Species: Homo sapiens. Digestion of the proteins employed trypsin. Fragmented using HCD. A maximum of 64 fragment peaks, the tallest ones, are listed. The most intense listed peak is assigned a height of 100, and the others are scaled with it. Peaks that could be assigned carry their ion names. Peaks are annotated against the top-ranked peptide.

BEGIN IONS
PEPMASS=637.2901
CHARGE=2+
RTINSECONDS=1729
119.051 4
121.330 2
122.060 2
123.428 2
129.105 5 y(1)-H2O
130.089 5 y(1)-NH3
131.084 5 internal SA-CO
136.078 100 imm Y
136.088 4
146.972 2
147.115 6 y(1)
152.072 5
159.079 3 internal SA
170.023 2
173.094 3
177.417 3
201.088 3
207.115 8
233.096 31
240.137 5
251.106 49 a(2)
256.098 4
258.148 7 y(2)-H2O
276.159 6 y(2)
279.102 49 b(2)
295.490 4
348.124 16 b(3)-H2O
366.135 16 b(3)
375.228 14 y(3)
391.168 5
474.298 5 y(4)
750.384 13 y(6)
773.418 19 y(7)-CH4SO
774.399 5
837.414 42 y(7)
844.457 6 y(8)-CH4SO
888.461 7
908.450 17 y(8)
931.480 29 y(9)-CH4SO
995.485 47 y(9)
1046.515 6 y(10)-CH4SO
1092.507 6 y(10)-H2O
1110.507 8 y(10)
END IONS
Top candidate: YDSASEM(ox)VVEK [very high, 99%]
Elemental formula: C53H84N12O22S
Theoretical neutral mass: 1272.5544 Da
Precursor mass error: +8.8 ppm
Backbone bonds with an ion: 9 of 10
Observed mass: 1272.566 Da